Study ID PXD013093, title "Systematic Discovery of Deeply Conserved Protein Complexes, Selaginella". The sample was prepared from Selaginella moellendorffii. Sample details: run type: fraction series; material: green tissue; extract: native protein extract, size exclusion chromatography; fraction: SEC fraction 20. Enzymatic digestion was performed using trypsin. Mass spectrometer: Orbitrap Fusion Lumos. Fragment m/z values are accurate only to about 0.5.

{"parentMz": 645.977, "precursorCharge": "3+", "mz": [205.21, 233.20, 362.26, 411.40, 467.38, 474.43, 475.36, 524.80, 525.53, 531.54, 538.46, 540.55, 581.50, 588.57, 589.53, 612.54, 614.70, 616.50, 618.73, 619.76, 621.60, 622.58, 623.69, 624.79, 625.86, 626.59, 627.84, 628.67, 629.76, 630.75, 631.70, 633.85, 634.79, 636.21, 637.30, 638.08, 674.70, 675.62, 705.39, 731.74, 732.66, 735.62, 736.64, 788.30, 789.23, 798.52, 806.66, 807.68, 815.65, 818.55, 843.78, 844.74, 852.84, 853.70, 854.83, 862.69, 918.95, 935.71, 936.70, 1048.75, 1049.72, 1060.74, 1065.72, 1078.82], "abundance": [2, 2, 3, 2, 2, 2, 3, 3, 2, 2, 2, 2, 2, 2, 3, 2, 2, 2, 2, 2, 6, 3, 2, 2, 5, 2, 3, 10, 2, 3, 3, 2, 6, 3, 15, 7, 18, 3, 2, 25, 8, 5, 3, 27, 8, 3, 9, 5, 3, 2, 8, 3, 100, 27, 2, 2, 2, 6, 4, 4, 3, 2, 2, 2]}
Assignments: 233.20: b2; 362.26: b3; 475.36: b4; 625.86: y10²⁺; 674.70: y11²⁺; 731.74: y12²⁺; 788.30: y13²⁺; 852.84: y14²⁺
Peptide matches: {"TMEINPDNSIM(ox)EELRK": "95%"}
Mods: oxidation on M11
Bonds covered: 5 of 15
Precursor neutral mass: 1934.909 Da